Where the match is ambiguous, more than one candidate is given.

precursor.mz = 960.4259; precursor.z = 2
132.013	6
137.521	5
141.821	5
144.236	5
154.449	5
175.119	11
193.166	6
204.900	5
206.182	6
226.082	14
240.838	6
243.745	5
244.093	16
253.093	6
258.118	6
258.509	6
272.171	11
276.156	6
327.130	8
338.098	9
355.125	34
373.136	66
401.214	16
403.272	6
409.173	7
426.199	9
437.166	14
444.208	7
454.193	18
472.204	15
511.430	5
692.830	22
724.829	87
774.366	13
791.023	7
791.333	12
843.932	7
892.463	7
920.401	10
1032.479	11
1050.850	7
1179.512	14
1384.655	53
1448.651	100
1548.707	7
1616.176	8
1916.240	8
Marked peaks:
y1	175.119
y3	401.214
y6	791.333
y8	1032.479
y9	1179.512
y12	1448.651
y12^2	724.829
y13^2	774.366
b2	244.093
b3	373.136
b4	472.204
y12-64	1384.655
y12-64^2	692.830
b2-18	226.082
b3-18	355.125
b4-18	454.193
a4	444.208
Proposed peptides:
#1 ENEVPTAM(+15.99)LQNM(+15.99)EPER | 99%
Elemental formula: C77H126N22O31S2
Monoisotopic mass: 1918.8401 Da
Precursor mass error: -1.5 ppm
Bond coverage: 8 of 15
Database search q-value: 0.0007
Protein: Cell division cycle 5, isoform A (Cdc5, Q9W0R0)
Location: 271-286
Measured neutral mass: 1918.837 Da

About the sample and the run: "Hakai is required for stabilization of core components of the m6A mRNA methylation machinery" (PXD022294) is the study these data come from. Material from Drosophila melanogaster was analysed. Experimental condition: strain: S2R+; material: cells; genotype: control knockdown (lacZ dsRNA). Protease for the digest: trypsin. Note that the data were acquired on Q Exactive Plus with HCD fragmentation.